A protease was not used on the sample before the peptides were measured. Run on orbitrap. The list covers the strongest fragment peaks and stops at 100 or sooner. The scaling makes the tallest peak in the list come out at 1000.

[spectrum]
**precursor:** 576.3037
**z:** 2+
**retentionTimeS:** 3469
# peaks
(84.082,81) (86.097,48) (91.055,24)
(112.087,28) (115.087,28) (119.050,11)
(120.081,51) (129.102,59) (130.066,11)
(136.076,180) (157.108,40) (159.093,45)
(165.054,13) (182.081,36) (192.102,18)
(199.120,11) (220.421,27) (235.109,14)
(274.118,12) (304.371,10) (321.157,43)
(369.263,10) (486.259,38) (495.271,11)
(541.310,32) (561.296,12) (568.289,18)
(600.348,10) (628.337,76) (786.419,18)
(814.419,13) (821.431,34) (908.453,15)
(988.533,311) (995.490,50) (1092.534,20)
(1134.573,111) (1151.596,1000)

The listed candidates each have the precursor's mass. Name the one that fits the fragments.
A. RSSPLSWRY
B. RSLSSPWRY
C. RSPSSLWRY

Option A. Matched b and y ions by option: 7 for A, 5 for B and 5 for C.

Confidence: very strong
Ion assignments:
| m/z | ion |
|---|---|
| 182.08 | y1 |
| 821.43 | y6 |
| 908.45 | y7 |
| 995.49 | y8 |
| 541.31 | b5 |
| 628.34 | b6 |
| 814.42 | b7 |
| 321.16 | y2-17 |
| 600.35 | a6 |
| 786.42 | a7 |
| 1151.60 | p |
| 86.10 | imm(L/I) |
| 112.09 | imm(R-17) |
| 136.08 | imm(Y) |
| 159.09 | imm(W) |